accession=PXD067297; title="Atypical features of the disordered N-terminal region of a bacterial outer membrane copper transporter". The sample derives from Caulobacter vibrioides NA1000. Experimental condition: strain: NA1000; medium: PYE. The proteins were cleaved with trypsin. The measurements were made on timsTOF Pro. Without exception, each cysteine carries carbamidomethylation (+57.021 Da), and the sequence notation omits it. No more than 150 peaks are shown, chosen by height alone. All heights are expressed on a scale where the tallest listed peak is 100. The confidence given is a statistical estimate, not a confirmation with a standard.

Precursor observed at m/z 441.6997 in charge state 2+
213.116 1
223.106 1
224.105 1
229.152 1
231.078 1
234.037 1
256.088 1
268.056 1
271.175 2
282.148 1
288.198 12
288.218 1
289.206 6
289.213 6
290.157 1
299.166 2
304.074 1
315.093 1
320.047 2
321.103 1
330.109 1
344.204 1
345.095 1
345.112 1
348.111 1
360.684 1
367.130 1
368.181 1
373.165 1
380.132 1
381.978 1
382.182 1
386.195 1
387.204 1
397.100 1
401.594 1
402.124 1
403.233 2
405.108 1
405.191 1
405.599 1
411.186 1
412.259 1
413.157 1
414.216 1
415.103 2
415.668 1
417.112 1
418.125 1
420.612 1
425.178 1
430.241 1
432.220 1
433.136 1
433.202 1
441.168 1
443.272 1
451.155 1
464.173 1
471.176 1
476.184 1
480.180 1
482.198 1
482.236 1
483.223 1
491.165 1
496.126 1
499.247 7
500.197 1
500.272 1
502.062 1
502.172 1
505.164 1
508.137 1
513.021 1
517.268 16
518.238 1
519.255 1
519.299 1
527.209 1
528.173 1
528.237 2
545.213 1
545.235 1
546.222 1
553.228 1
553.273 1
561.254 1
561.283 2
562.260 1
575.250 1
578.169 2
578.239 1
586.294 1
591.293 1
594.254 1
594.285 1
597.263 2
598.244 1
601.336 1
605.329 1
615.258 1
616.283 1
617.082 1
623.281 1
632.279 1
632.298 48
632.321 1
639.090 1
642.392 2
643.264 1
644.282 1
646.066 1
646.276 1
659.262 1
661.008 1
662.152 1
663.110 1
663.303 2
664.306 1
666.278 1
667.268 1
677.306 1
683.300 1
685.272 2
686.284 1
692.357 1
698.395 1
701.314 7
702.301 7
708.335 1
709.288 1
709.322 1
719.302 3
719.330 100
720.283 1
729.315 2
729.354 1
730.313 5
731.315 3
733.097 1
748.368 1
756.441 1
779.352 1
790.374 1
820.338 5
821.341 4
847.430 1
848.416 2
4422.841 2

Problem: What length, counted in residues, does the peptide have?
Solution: 7 residues long.

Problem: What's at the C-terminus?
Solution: Arginine [R].

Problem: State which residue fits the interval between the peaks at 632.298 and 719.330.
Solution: Observed 87.032, residue mass 87.032, matched to serine (S).

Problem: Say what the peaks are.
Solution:
719.330  y6
632.298  y5
517.268  y4
288.198  y2
702.301  y6-NH3
701.314  y6-H2O
403.233  y3
271.175  y2-NH3
578.169  b5-NH3
386.195  y3-NH3
480.180  b4
223.106  a2

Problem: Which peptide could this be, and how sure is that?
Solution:
1. YSDNDLR (prob. 0.99)